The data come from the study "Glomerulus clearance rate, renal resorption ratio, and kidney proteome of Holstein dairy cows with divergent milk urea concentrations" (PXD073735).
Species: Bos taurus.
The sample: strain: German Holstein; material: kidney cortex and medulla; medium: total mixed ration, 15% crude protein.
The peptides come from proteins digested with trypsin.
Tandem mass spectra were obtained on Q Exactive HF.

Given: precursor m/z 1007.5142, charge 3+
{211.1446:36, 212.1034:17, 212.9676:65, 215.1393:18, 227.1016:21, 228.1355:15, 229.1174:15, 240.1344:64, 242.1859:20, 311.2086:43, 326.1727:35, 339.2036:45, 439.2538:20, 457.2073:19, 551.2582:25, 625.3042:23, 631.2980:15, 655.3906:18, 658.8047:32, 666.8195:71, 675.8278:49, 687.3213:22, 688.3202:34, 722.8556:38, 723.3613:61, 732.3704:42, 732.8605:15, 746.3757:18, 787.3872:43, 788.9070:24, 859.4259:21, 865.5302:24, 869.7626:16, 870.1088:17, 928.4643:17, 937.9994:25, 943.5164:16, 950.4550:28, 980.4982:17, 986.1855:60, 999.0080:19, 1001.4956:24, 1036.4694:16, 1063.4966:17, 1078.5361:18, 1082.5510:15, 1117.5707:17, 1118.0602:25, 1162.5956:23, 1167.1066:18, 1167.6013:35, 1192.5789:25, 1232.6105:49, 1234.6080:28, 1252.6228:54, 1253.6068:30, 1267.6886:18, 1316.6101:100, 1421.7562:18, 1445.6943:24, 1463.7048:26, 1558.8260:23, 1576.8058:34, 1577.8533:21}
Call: ALNDHHVYLEGTLLKPNM[+15.9949]VTAGHAC[+71.0371]TK
Confidence in the match: strong, 90%
Modifications: oxidation on M18 and propionamide on C25
Chemical formula: C131H210N38O40S2
Theoretical neutral mass: 3019.5008 Da
Intensity explained: 43%
Bonds covered: 11 of 26
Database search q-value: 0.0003
Source protein: Fructose-bisphosphate aldolase B (ALDOB, Q3T0S5)
Protein positions: 216-242
Order not shown by the fragments: A1-H5, L9-E10, P16-A21, G22-K27
Peak annotations:
212.1034: int PN
215.1393: int TL
228.1355: int LN
242.1859: int LK
551.2582: b5
625.3042: b11(2+)
658.8047: y12(2+)
666.8195: b12-18(2+)
675.8278: b12(2+)
687.3213: y6
688.3202: b6
722.8556: y13(2+)
723.3613: b13-18(2+)
732.3704: b13(2+)
787.3872: b7
788.9070: b14(2+)
950.4550: b8
1001.4956: precursor-18(3+)
1117.5707: y20(2+)
1167.1066: y21(2+)
1167.6013: b21(2+)
1192.5789: b10
1316.6101: y12
1576.8058: b14